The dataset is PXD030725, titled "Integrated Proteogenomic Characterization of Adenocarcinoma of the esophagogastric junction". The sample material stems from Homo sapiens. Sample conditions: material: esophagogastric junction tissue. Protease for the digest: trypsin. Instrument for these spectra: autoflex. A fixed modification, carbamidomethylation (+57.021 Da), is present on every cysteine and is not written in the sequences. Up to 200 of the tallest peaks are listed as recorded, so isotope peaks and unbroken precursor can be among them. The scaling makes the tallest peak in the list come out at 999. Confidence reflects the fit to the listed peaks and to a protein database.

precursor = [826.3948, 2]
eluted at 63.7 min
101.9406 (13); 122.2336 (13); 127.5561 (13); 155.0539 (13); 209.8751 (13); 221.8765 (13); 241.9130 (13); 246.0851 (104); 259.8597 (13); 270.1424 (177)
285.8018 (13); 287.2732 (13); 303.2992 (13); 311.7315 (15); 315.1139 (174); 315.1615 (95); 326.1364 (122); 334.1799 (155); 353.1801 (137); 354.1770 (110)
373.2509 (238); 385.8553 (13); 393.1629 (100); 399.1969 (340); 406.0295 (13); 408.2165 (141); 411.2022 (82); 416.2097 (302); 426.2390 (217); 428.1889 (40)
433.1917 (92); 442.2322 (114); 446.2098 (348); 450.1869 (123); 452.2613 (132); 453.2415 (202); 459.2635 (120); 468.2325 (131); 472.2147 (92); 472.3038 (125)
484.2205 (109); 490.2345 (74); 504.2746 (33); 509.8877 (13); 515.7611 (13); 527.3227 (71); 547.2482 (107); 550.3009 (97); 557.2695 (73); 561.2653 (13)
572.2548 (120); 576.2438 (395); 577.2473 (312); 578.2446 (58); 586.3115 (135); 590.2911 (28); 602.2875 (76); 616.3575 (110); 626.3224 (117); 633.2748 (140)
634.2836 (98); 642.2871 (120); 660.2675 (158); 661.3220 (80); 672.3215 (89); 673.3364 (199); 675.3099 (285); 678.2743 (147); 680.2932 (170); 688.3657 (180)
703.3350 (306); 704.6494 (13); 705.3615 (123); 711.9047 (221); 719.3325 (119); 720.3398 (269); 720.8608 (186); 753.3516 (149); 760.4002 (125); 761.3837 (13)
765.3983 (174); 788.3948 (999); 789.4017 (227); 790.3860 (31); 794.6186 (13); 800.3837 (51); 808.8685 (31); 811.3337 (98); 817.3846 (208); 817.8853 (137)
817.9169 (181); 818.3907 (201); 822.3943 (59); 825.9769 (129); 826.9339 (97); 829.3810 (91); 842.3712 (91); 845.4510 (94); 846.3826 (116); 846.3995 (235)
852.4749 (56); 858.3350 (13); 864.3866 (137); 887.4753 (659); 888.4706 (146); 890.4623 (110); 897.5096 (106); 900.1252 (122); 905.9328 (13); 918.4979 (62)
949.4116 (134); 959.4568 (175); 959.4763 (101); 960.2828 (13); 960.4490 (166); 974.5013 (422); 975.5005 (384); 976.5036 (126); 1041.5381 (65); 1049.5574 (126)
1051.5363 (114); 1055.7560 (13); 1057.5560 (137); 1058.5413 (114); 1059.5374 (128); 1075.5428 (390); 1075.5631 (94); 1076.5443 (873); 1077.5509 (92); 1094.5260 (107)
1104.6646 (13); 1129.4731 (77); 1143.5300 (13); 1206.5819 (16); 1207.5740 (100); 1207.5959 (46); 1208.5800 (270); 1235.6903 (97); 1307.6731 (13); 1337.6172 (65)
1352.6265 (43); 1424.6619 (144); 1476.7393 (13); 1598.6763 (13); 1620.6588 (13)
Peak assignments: b4 at 315.1615 | y4 at 416.2097 | b5-H2O at 428.1889 | int LGMM at 433.1917 | b5 at 446.2098 | y5 at 576.2438 | y5 isotope at 577.2473 | y6 at 675.3099 | y7 at 788.3948 | y7 isotope at 789.4017 | parent-H2O^2+ at 817.3846 | parent-H2O^2+ isotope at 817.8853 | parent-H2O^2+ 2nd isotope at 818.3907 | b9-H2O at 846.3826 | b9 at 864.3866 | y8 at 887.4753 | y8 isotope at 888.4706 | b10-H2O at 959.4763 | y9 at 974.5013 | y9 isotope at 975.5005 | y9 2nd isotope at 976.5036 | b11-H2O at 1058.5413 | b11-H2O isotope at 1059.5374 | y10 at 1075.5428 | b11 at 1076.5443 | b11 isotope at 1077.5509 | y11 at 1206.5819 | y12 at 1337.6172
Candidates: {"GSLGMMTSVLVCPDGK": 0.99}
Modifications: only the fixed ones | Elemental formula: C68H118N18O23S3 | Calculated mass: 1650.7779 Da | Mass error: -1.7 ppm | Backbone bonds with an ion: 9 of 15 | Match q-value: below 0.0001 | From protein: Isocitrate dehydrogenase [NADP] cytoplasmic (IDH1, O75874) | Location: 286-301 | Taxon: Homo sapiens | Measured neutral mass: 1650.775 Da | Specificity: one end was not made by the enzyme | Residues the ladder does not order: G1-G4, P13-K16